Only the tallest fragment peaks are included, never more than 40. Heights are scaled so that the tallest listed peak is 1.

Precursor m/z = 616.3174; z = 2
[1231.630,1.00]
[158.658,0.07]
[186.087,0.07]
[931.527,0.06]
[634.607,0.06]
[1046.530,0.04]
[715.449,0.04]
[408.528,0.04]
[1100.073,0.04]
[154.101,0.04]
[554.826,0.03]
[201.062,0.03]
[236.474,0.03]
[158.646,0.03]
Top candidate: GQDSEEVIAKR 90%
Error: -0.1 ppm; Matched intensity: 76%; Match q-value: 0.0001; From protein: Guanylate kinase (gmk, P60546); Residues: 139-149; Organism: Escherichia coli; Residues whose order the peaks leave open: G1-Q2, S4-E5, E6-R11
Fragment ions: y6 (715.449); y8 (931.527); y9 (1046.530); b2 (186.087); prec (1231.630)

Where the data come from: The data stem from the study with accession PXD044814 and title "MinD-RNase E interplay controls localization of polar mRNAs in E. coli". Sample organism: Escherichia coli. The sample: strain: chi1488 (minicell-producing); material: minicells (cell poles); extract: anti-GFP pull-down of MS2-GFP-bound RNA, on-bead tryptic digest. Proteolytic enzyme: trypsin. Data acquired on Q Exactive Plus. Note that fragments of known charge are reported as if singly charged.